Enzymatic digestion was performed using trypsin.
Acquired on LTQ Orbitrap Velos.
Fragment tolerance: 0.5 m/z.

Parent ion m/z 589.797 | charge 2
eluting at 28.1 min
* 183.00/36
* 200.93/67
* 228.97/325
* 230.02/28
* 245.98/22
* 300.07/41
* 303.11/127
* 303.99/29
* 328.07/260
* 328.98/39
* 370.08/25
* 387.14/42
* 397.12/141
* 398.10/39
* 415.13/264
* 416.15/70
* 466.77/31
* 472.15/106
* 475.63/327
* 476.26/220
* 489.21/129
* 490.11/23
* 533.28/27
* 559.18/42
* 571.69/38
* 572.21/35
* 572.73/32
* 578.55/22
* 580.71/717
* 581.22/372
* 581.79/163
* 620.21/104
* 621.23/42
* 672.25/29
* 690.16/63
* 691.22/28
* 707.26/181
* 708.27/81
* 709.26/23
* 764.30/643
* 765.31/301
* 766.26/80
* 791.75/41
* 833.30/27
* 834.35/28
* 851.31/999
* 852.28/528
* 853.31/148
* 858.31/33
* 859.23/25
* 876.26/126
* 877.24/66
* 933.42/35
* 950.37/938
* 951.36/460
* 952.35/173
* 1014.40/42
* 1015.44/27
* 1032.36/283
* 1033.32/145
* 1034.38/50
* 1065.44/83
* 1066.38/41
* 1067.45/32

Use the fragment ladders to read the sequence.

With m/z 589.797 and charge 2+, the precursor has a neutral mass of 1177.579 Da.

y series | from C-terminus | start H2O + H+ (19.018):
y2 245.98: +226.96 = possibly A + R, or K/Q + V, or L/I + N (order not shown)
y3 303.11: +57.13 = G
y4 489.21: +186.10 = W
y5 620.21: +131.00 = M
y6 707.26: +87.05 = S
y7 764.30: +57.04 = G
y8 851.31: +87.01 = S
y9 950.37: +99.06 = V
y10 1065.44: +115.07 = D
From the end of the y ladder to the whole peptide (MH+): 113.15 = L/I

Beginning at a proton (1.007), read the b ions from the N-terminus:
b2 228.97: +227.96 = possibly D + L/I, or E + V, or M + P, or N + N (order not shown)
b3 328.07: +99.10 = V
b4 415.13: +87.06 = S
b5 472.15: +57.02 = G
b6 559.18: +87.03 = S
b8 876.26: +317.08 = possibly M + W (order not shown)
b ion 1032.36: +156.10 = possibly R, or G + V (order not shown)
Step from the final b ion to the whole peptide (MH+ - H2O): 128.22 = K/Q

Given the precursor mass, the b ion at 1032.36 and the y ion at 245.98 break bonds that are 98.75 apart: V

The peptide in the match is IDVSGSMWGVK, at 1177.580 Da by calculation. These steps cannot tell L from I or K from Q.

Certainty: 99%
Ions assigned:
| m/z | ion |
|---|---|
| 245.98 | y2 |
| 303.11 | y3 |
| 489.21 | y4 |
| 620.21 | y5 |
| 707.26 | y6 |
| 764.30 | y7 |
| 851.31 | y8 |
| 950.37 | y9 |
| 475.63 | y9^2 |
| 1065.44 | y10 |
| 533.28 | y10^2 |
| 228.97 | b2 |
| 328.07 | b3 |
| 415.13 | b4 |
| 472.15 | b5 |
| 559.18 | b6 |
| 876.26 | b8 |
| 1032.36 | b10 |
| 833.30 | y8-18 |
| 834.35 | y8-17 |
| 397.12 | b4-18 |
| 672.25 | b7-18 |
| 858.31 | b8-18 |
| 1014.40 | b10-18 |
| 200.93 | a2 |
| 300.07 | a3 |
| 387.14 | a4 |
| 580.71 | p-18^2 |
| 416.15 | b4+i |
| 490.11 | y4+i |
| 621.23 | y5+i |
| 708.27 | y6+i |
| 765.31 | y7+i |
| 852.28 | y8+i |
| 877.24 | b8+i |
| 951.36 | y9+i |
| 1015.44 | b10-18+i |
| 1033.32 | b10+i |
| 1066.38 | y10+i |